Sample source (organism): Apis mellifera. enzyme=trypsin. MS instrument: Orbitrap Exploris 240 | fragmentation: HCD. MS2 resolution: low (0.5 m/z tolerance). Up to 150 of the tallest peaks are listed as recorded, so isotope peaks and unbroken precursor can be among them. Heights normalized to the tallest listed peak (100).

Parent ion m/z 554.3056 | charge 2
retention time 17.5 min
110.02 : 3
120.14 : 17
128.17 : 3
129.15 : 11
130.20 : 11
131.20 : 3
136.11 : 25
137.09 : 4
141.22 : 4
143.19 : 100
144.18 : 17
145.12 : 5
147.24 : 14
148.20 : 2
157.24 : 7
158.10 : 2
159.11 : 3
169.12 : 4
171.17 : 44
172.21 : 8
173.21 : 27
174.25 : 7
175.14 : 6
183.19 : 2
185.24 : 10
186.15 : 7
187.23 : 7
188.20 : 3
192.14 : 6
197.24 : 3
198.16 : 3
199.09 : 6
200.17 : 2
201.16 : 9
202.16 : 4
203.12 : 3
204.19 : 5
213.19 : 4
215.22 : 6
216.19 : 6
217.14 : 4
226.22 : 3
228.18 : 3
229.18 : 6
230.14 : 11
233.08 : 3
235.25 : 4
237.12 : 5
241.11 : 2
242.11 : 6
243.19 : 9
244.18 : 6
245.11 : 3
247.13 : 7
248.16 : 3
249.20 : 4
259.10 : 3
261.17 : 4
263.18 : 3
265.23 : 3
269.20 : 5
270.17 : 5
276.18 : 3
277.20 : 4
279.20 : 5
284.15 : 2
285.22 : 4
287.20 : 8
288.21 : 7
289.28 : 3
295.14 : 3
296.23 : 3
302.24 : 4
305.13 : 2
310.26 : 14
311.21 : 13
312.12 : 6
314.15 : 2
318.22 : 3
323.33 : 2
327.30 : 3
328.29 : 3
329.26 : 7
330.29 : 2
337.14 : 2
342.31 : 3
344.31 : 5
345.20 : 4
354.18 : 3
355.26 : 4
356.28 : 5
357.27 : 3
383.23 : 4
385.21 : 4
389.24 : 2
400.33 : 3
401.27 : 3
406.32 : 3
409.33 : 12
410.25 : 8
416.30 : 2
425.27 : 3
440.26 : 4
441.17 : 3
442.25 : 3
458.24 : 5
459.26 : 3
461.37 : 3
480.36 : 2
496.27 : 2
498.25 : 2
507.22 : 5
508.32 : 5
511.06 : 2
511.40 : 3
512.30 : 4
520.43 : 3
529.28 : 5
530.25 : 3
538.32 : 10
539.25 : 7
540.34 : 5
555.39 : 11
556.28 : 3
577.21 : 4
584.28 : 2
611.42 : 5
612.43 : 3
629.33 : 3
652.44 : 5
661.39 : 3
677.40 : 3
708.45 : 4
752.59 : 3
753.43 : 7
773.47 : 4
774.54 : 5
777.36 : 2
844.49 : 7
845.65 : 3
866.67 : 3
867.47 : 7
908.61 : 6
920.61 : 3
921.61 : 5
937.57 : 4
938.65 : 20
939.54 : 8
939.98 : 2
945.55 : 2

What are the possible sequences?
  AVANTIEVYK - confident

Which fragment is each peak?
y1 at 147.24 | y2 at 310.26 | y3 at 409.33 | y4 at 538.32 | y8 at 937.57 | b2 at 171.17 | b4 at 356.28 | y1-H2O at 129.15 | b5-NH3 at 440.26 | a2 at 143.19 | a4 at 328.29 | imm. Y at 136.11

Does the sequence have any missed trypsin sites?
None were missed.

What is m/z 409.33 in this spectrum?
m/z 409.33 is labelled y3, which refers to the last 3 residues (VYK), charge 1+.